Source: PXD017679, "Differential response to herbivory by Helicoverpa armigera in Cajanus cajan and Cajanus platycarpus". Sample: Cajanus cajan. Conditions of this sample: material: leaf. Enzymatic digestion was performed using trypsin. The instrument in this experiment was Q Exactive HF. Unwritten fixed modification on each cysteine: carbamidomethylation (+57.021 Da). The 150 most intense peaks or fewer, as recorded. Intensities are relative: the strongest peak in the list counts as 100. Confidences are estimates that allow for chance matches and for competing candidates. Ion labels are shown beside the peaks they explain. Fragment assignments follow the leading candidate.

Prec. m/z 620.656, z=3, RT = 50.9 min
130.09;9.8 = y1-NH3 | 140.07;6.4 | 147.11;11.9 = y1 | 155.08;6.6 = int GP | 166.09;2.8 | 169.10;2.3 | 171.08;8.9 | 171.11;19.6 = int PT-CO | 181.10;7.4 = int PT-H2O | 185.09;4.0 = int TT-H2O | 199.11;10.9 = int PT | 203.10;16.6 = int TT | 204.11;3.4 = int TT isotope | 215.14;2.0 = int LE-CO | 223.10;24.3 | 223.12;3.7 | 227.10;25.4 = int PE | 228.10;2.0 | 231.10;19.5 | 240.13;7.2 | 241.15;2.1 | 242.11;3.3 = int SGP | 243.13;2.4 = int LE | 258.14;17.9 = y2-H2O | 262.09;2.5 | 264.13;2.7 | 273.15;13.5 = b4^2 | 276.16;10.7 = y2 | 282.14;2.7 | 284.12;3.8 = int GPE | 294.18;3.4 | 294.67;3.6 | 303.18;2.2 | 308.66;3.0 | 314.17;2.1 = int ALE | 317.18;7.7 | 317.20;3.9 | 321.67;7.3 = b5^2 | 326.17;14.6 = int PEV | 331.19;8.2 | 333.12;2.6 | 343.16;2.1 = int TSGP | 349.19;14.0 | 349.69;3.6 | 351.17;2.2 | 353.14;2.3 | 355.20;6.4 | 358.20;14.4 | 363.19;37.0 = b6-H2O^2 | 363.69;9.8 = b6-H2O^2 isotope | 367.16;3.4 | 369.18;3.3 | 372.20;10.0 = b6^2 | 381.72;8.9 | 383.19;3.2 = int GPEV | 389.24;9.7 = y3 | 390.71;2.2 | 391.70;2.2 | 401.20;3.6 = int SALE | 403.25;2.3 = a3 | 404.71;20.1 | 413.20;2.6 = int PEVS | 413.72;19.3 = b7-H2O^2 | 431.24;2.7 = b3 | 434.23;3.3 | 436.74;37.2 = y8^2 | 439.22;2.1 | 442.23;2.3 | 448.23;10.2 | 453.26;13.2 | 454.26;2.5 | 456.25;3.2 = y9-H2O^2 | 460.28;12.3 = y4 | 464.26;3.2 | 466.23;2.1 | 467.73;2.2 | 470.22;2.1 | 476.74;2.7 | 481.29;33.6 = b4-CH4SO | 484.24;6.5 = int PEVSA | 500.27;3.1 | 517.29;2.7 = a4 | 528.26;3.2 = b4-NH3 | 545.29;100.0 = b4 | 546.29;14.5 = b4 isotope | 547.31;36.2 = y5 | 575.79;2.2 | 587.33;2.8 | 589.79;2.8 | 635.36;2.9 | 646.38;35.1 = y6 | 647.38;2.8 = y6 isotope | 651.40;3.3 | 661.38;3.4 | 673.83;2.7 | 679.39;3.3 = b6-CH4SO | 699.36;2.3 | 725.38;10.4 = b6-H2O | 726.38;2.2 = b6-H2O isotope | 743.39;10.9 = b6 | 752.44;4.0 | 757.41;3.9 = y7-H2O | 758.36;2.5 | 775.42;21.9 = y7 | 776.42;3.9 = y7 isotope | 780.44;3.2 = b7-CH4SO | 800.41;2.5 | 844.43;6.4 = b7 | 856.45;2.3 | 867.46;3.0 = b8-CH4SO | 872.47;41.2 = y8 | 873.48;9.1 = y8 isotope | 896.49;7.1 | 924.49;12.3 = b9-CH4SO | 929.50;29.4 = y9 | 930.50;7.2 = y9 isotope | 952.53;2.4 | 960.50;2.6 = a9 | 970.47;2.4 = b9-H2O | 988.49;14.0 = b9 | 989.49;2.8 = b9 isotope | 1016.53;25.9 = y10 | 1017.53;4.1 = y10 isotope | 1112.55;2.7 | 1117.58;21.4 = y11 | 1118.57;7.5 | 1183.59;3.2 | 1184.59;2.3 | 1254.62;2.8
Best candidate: M(ox)R(me)INPTTSGPEVSALEK
Confidence in the match: high, 85%
Monoisotopic mass: 1858.9459 Da | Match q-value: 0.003 | Precursor neutral mass: 1858.946 Da | Order not shown by the fragments: M1-I3